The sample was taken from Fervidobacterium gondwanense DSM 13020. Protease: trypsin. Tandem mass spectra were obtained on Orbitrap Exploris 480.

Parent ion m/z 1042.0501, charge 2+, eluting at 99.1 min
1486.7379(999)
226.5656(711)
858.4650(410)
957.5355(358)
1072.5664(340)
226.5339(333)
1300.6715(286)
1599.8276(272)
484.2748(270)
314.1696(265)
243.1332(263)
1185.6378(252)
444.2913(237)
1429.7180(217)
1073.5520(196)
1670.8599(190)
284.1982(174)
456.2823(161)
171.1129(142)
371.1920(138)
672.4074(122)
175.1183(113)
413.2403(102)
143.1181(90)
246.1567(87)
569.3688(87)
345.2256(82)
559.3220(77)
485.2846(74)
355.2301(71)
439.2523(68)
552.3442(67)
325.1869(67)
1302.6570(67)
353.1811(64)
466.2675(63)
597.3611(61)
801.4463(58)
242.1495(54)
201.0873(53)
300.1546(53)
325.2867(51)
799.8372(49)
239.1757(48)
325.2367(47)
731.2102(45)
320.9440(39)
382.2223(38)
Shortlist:
#1 GILEALGEDIDVGELDVVAR (99%)
PTMs: none
Elemental formula: C90H151N23O33
Calculated monoisotopic mass: 2082.0845 Da
Precursor error: +0.6 ppm
Matched intensity: 75%
Precursor neutral mass: 2082.086 Da
Order not fixed by the main ion series: G1-I2
Explained peaks: y14 = 1486.74, y8 = 858.47, y9 = 957.54, y10 = 1072.57, y12 = 1300.67, y15 = 1599.83, b5 = 484.27, int LEA = 314.17, int LE = 243.13, y11 = 1185.64, y4 = 444.29, y13 = 1429.72, y16 = 1670.86, b3 = 284.20, a5 = 456.28, b2 = 171.11, int EALG = 371.19, y6 = 672.41, y1 = 175.12, b4 = 413.24, a2 = 143.12, y2 = 246.16, a6 = 569.37, y3 = 345.23, y5 = 559.32, b5-H2O = 466.27, b6 = 597.36, y7 = 801.45, int ALG = 242.15, int EA = 201.09, int LGE = 300.15